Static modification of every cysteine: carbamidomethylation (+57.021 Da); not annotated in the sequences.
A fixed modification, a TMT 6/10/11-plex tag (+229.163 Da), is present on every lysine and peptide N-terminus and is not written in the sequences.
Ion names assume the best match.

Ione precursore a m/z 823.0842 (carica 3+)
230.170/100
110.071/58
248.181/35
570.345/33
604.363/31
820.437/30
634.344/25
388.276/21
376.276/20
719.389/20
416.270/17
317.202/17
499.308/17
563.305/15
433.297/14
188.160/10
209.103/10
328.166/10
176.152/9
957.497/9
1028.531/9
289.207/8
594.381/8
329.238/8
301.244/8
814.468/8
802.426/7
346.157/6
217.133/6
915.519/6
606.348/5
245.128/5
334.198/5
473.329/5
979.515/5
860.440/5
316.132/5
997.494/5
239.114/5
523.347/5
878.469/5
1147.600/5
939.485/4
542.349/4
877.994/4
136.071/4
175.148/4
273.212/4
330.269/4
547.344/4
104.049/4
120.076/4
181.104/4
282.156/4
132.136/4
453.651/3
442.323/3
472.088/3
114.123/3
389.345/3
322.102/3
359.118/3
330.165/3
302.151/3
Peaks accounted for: 110.071 immonium H; 209.103 int AH; 217.133 int PF-CO; 230.170 cleaved tag; 239.114 int HT; 245.128 int PF; 289.207 a1+; 316.132 int M[Oxidation]AP; 317.202 b1+; 330.165 int TID; 376.276 y1+; 388.276 a2+; 416.270 b2+; 433.297 y2+; 499.308 b3-CH4SO+; 547.344 y3+; 563.305 b3+; 570.345 b4-CH4SO+; 604.363 y4+; 606.348 a4+; 634.344 b4+; 719.389 y5+; 802.426 y6-H2O+; 814.468 b6-CH4SO+; 820.437 y6+; 878.469 b6+; 915.519 b7-CH4SO+; 939.485 y7-H2O+; 957.497 y7+; 979.515 b7+; 1028.531 y8+; 1147.600 b9-CH4SO+
Interpretation: SVM[Oxidation]APFTMTIDAHTN[Deamidated]GNGK [99%]
Elemental formula: C100[13C]8H173N25[15N]2O34S2
Protein: Apolipoprotein B-100 (APOB, P04114)
Location: 1898-1916

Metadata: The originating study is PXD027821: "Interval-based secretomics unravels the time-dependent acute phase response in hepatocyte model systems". The sample was taken from Homo sapiens. Enzyme: trypsin. Instrument: Q Exactive.